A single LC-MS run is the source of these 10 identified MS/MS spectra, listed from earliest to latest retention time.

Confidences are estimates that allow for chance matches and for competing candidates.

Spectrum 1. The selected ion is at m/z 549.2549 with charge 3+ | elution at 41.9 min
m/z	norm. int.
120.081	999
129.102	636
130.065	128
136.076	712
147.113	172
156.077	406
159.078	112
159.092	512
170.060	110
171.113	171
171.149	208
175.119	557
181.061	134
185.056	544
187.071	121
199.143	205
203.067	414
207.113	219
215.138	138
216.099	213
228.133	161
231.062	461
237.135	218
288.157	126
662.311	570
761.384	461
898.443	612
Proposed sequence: DDMSVTVHVDSVGER
Confidence in the match: 0.90
PTMs: none
Explained intensity: 34%
Neutral mass: 1644.743 Da
Marked peaks: 175.119: y1, 662.311: y6, 761.384: y7, 898.443: y8, 231.062: b2, 203.067: a2, 288.157: SVT internal

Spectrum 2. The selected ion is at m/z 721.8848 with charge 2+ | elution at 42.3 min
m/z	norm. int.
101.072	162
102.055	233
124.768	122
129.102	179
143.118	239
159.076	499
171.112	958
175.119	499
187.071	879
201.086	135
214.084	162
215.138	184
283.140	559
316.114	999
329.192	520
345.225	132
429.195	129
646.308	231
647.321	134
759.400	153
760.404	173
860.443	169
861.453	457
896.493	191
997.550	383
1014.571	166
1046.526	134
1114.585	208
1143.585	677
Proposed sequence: DAEITDLTVRPGR
Confidence in the match: 0.90
PTMs: none
Explained intensity: 52%
Neutral mass: 1441.755 Da
Marked peaks: 175.119: y1, 329.192: y3, 1014.571: y9, 187.071: b2, 316.114: b3, 429.195: b4, 1114.585: b10, 896.493: y8-NH3, 997.550: y9-NH3, 159.076: a2, 201.086: AE internal, 215.138: IT internal, 102.055: immonium E

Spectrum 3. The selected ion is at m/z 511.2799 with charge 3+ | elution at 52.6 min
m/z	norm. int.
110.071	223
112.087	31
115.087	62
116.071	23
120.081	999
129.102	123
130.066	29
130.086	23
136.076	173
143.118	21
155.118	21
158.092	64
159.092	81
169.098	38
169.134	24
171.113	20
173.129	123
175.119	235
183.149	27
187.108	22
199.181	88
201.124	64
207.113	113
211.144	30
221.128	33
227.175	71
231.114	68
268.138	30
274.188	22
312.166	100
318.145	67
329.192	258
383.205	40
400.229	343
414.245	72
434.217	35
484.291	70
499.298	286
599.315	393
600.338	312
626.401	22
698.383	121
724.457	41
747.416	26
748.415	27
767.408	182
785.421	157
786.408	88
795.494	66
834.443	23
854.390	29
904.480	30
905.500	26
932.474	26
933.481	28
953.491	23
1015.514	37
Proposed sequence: RVLDDVSFTVAPGR
Confidence in the match: 0.99
PTMs: none
Explained intensity: 69%
Neutral mass: 1530.818 Da
Marked peaks: 175.119: y1, 329.192: y3, 400.229: y4, 499.298: y5, 600.338: y6, 747.416: y7, 834.443: y8, 484.291: b4, 599.315: b5, 698.383: b6, 785.421: b7, 932.474: b8, 158.092: y1-NH3, 312.166: y3-NH3, 383.205: y4-NH3, 120.081: b2-NH3²⁺, 767.408: b7-H2O, 1015.514: b9-H2O, 143.118: VA-CO internal, 169.098: AP internal, 171.113: VA internal, 173.129: TV-CO internal, 187.108: VS internal, 201.124: TV internal, 112.087: immonium R-NH3, 933.481: b8 13C

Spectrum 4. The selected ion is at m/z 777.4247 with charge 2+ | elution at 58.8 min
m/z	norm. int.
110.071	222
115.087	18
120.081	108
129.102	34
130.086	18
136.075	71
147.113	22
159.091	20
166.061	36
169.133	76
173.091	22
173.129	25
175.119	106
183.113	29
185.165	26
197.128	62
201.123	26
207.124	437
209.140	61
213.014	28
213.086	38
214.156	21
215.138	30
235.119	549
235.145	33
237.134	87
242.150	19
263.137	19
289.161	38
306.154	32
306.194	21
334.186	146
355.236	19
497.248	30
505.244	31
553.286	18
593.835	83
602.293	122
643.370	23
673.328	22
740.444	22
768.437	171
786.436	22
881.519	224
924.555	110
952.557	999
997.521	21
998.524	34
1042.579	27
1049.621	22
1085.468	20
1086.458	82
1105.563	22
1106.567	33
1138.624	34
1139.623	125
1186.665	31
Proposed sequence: NLRDVAVLAPHVYS
Confidence in the match: 0.90
PTMs: none
Explained intensity: 72%
Neutral mass: 1552.835 Da
Marked peaks: 505.244: y4, 602.293: y5, 673.328: y6, 768.437: b7, 881.519: b8, 952.557: b9, 1049.621: b10, 1186.665: b11, 593.835: b11²⁺, 643.370: b12²⁺, 740.444: a7, 207.124: PH-CO internal, 209.140: HV-CO internal, 235.119: PH internal, 235.145: VY-CO internal, 237.134: HV internal, 263.137: VY internal, 306.154: APH internal, 334.186: PHV internal, 355.236: AVLA internal, 497.248: PHVY internal, 110.071: immonium H, 136.075: immonium Y

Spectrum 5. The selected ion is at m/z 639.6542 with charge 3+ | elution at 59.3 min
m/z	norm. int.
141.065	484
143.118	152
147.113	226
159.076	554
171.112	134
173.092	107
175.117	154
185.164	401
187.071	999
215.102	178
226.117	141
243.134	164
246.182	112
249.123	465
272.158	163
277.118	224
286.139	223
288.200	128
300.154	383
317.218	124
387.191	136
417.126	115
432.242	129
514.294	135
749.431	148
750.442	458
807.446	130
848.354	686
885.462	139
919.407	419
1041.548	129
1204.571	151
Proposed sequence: ADVDALKTALAGEDDDAVK
Confidence in the match: 0.99
PTMs: none
Explained intensity: 58%
Neutral mass: 1915.941 Da
Marked peaks: 147.113: y1, 246.182: y2, 317.218: y3, 432.242: y4, 848.354: y8, 919.407: y9, 1204.571: y12, 187.071: b2, 286.139: b3, 885.462: b9, 159.076: a2, 143.118: AV-CO internal, 171.112: AV internal, 173.092: TA internal, 215.102: DV internal, 300.154: DAL internal, 417.126: GEDD internal

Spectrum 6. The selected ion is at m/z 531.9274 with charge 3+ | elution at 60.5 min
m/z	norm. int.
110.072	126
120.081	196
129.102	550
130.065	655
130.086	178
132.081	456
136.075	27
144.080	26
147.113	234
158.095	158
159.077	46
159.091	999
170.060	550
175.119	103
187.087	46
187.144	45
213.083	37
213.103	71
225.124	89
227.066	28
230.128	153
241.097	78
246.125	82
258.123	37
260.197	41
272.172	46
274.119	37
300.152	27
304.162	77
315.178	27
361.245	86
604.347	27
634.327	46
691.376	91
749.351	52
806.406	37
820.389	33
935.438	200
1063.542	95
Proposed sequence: WASWKEDSGWTIK
Confidence in the match: 0.99
PTMs: none
Explained intensity: 46%
Neutral mass: 1592.760 Da
Marked peaks: 147.113: y1, 260.197: y2, 361.245: y3, 604.347: y5, 691.376: y6, 806.406: y7, 935.438: y8, 1063.542: y9, 258.123: b2, 129.102: y1-H2O, 130.086: y1-NH3, 230.128: a2, 159.091: immonium W

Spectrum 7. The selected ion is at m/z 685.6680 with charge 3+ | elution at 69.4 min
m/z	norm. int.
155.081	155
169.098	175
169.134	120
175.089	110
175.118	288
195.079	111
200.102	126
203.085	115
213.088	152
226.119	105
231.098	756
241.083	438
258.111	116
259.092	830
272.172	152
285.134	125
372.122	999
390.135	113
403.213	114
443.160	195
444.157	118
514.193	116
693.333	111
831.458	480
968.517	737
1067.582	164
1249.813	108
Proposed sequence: EEMAAAGAQEVHFPALMPR
Confidence in the match: 0.90
PTMs: none
Explained intensity: 86%
Neutral mass: 2053.982 Da
Marked peaks: 175.118: y1, 272.172: y2, 403.213: y3, 831.458: y7, 968.517: y8, 1067.582: y9, 259.092: b2, 390.135: b3, 241.083: b2-H2O, 372.122: b3-H2O, 443.160: b4-H2O, 514.193: b5-H2O, 231.098: a2, 169.098: PA internal, 175.089: MA-CO internal, 200.102: AQ internal, 203.085: MA internal, 258.111: QE internal, 285.134: HF internal

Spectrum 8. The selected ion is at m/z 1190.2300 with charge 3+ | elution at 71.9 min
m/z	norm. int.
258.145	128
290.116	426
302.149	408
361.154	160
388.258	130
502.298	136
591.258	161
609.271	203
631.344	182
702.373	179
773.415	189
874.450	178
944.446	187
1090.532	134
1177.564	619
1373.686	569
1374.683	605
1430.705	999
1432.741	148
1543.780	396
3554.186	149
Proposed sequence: FTAAM[Oxidation]AAVEATDPM[Oxidation]RDDTVLGPVSSETAAENLQK
Confidence in the match: 0.90
PTMs: oxidation on M5 and oxidation on M14
Explained intensity: 92%
Neutral mass: 3567.668 Da
Marked peaks: 388.258: y3, 502.298: y4, 631.344: y5, 702.373: y6, 773.415: y7, 874.450: y8, 1090.532: y10, 1177.564: y11, 1373.686: y13, 1430.705: y14, 1543.780: y15, 609.271: b6, 258.145: y2-NH3, 302.149: b3-H2O, 591.258: b6-H2O, 290.116: AAM[Oxidation] internal, 361.154: AAM[Oxidation]A internal, 1374.683: y13 13C

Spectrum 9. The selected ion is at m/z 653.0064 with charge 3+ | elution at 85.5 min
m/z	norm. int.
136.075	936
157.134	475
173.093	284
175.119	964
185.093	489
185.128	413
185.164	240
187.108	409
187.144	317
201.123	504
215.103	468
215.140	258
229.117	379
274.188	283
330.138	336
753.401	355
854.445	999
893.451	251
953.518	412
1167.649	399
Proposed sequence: VDDPSYLTLVTAAAHEVR
Confidence in the match: 0.90
PTMs: none
Explained intensity: 81%
Neutral mass: 1955.997 Da
Marked peaks: 175.119: y1, 274.188: y2, 753.401: y7, 854.445: y8, 953.518: y9, 1167.649: y11, 215.103: b2, 187.108: a2, 173.093: TA internal, 185.093: PS internal, 187.144: LT-CO internal, 201.123: VT internal, 215.140: LT internal, 229.117: EV internal, 136.075: immonium Y

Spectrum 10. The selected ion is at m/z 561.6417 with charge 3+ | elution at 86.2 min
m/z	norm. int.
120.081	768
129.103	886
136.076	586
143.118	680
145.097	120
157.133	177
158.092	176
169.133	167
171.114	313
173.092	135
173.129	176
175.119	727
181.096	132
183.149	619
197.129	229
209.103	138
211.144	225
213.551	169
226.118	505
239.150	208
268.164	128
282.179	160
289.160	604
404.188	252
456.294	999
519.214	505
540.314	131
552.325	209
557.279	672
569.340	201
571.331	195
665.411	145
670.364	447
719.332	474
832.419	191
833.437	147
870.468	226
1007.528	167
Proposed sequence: VAGAAGIPTILSLDDGGR
Confidence in the match: 0.90
PTMs: none
Explained intensity: 32%
Protein: Isoleucine--tRNA ligase (ileS, A0A4Y4B5N8)
Protein positions: 384-401
Neutral mass: 1681.903 Da
Marked peaks: 175.119: y1, 289.160: y3, 404.188: y4, 519.214: y5, 719.332: y7, 832.419: y8, 171.114: b2, 540.314: b7, 158.092: y1-NH3, 143.118: a2, 268.164: GIP internal

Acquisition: Organism: Microbacterium sp. Recorded for this sample: strain: HG3. Protein cleavage by trypsin. Measured on Q Exactive HF.